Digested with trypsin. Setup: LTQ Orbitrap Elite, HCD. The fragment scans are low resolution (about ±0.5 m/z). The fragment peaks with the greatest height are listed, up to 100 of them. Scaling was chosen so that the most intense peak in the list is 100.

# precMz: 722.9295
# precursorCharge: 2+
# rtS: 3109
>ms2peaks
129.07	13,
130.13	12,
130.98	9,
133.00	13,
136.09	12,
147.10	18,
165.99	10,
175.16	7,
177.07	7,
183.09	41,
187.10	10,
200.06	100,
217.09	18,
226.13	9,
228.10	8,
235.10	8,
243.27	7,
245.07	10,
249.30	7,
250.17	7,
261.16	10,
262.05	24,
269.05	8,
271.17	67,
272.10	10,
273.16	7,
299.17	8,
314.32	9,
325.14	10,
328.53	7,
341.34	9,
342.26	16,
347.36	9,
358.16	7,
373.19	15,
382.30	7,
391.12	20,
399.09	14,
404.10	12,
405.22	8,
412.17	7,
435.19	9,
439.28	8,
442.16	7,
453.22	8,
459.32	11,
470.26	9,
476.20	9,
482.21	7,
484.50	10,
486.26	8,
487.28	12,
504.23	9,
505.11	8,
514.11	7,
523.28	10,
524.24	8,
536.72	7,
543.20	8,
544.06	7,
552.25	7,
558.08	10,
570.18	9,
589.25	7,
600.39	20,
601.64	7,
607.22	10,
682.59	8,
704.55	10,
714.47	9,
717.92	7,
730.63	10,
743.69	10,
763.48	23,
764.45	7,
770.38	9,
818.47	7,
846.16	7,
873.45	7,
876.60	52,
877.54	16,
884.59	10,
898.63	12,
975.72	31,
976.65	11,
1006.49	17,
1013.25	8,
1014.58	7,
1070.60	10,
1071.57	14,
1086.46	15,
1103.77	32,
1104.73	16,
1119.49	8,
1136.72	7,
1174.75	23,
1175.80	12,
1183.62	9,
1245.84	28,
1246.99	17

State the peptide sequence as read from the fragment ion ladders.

Taking the precursor at m/z 722.9295 with its charge of 2+, we get a neutral mass of 1443.844 Da.

Reading the y ions from the C-terminus, with water plus a proton (19.018) as the start:
y1 147.10: +128.08 = K/Q
y3 373.19: +226.09 = a mass that would fit E + P, or L/I + L/I
y4 486.26: +113.07 = L/I
y5 600.39: +114.13 = N
y6 763.48: +163.09 = Y
y7 876.60: +113.12 = L/I
y8 975.72: +99.12 = V
y9 1103.77: +128.05 = K/Q
y10 1174.75: +70.98 = A
y11 1245.84: +71.09 = A
Step from the last y ion to MH+: 199.01 = a mass that would fit A + K/Q

b ladder, read from the N-terminal end, beginning with a proton (1.007):
b2 200.06: +199.05 = a mass that would fit A + K/Q
b3 271.17: +71.11 = A
b4 342.26: +71.09 = A
b5 470.26: +128.00 = K/Q
b7 682.59: +212.33 = a mass that would fit D + P, or L/I + V

Result: (199.05 Da)AA(K/Q)VLYNL(226.09 Da)(K/Q), incomplete where a mass is shown. Leu and Ile weigh the same, so both are written L.

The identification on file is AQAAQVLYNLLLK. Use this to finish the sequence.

- AQ: calculated 199.096, observed 199.05
- LL: calculated 226.168, observed 226.09
The whole peptide comes to 1443.845 Da, against 1443.844 measured.

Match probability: 99%
Ion assignments: y(1) = 147.10 | y(3) = 373.19 | y(4) = 486.26 | y(5) = 600.39 | y(6) = 763.48 | y(6)(2+) = 382.30 | y(7) = 876.60 | y(8) = 975.72 | y(9) = 1103.77 | y(10) = 1174.75 | y(11) = 1245.84 | b(2) = 200.06 | b(3) = 271.17 | b(4) = 342.26 | b(5) = 470.26 | b(7) = 682.59 | y(1)-18 = 129.07 | b(2)-17 = 183.09 | b(4)-17 = 325.14 | b(5)-17 = 453.22 | a(4) = 314.32 | a(5) = 442.16 | immonium Y = 136.09 | y(6) isotope = 764.45 | y(7) isotope = 877.54 | y(8) isotope = 976.65 | y(9) isotope = 1104.73 | y(10) isotope = 1175.80 | y(11) isotope = 1246.99